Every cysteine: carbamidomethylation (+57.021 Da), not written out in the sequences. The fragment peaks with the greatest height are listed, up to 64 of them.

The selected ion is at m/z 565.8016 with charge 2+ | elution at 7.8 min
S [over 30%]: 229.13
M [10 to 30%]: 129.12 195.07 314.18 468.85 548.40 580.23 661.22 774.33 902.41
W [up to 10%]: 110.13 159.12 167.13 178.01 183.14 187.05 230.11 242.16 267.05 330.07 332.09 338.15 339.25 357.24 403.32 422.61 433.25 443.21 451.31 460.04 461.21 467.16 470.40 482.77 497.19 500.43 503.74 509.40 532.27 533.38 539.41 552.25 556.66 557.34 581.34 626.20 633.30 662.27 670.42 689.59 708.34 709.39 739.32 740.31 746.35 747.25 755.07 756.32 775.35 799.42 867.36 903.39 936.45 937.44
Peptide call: GHHEAEIKPL
Assignment confidence: 50%
Next best: GHHEAELKPL (50%)
Mass alone cannot separate the I and L versions.
Peak assignments, assuming the first:
| m/z | ion |
|---|---|
| 229.13 | y2 |
| 774.33 | b7 |
| 661.22 | b6 |
| 195.07 | b2 |
| 468.85 | y8++ |
| 902.41 | b8 |
| 314.18 | b3-H2O |
| 775.35 | b7 isotope |
| 936.45 | y8 |
| 532.27 | b5 |
| 461.21 | b4 |
| 357.24 | y3 |
| 332.09 | b3 |
| 662.27 | b6 isotope |
| 746.35 | a7 |
| 903.39 | b8 isotope |
| 110.13 | H immonium |
| 937.44 | y8 isotope |
| 167.13 | a2 |
| 756.32 | b7-H2O |
| 799.42 | y7 |
| 443.21 | b4-H2O |
| 670.42 | y6 |
| 533.38 | b5 isotope |
| 470.40 | y4 |

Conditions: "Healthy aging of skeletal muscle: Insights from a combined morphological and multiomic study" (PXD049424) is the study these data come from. Source species: Homo sapiens. The sample was digested using trypsin. Instrument and fragmentation method: Orbitrap Fusion Lumos, HCD. The fragment scans are low resolution (about ±0.5 m/z).